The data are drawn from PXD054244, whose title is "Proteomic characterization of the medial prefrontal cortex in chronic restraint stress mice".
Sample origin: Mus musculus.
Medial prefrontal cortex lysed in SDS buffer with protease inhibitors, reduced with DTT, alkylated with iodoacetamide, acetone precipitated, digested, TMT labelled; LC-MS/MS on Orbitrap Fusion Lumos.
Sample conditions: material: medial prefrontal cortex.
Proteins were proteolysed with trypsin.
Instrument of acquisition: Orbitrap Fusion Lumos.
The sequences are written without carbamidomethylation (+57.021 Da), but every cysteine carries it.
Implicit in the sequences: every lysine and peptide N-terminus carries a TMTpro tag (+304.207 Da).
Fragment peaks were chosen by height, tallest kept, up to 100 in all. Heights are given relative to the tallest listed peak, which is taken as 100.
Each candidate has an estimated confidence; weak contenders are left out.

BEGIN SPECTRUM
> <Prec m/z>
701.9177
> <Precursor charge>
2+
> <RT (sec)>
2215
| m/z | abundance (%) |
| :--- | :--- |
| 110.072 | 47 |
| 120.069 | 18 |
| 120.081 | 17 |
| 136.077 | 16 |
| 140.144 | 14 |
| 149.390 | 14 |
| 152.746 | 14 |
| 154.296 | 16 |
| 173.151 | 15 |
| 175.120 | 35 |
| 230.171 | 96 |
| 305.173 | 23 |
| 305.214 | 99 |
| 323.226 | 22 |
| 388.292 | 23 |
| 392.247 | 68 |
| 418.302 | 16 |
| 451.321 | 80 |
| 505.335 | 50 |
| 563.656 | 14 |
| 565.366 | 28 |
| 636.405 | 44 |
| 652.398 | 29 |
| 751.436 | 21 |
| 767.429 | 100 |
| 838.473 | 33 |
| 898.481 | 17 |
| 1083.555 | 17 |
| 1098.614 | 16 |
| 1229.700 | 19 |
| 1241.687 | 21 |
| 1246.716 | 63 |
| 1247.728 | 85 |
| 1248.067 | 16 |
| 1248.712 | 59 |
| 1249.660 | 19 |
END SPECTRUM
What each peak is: 451.321 -> y1 | 565.366 -> y2 | 636.405 -> y3 | 751.436 -> y4 | 898.481 -> y5 | 392.247 -> b1 | 505.335 -> b2 | 652.398 -> b3 | 767.429 -> b4 | 838.473 -> b5 | 120.081 -> immonium F | 305.214 -> whole tag
Possible peptides: {"SLFDANK": 0.99}
PTMs: only the fixed ones; Elemental formula: C51[13C]14H105N11[15N]4O18; Precursor error: +6.8 ppm; Backbone bonds with an ion: 6 of 6; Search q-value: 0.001; Taxon: Mus musculus; Precursor neutral mass: 1401.821 Da; Order not shown by the fragments: none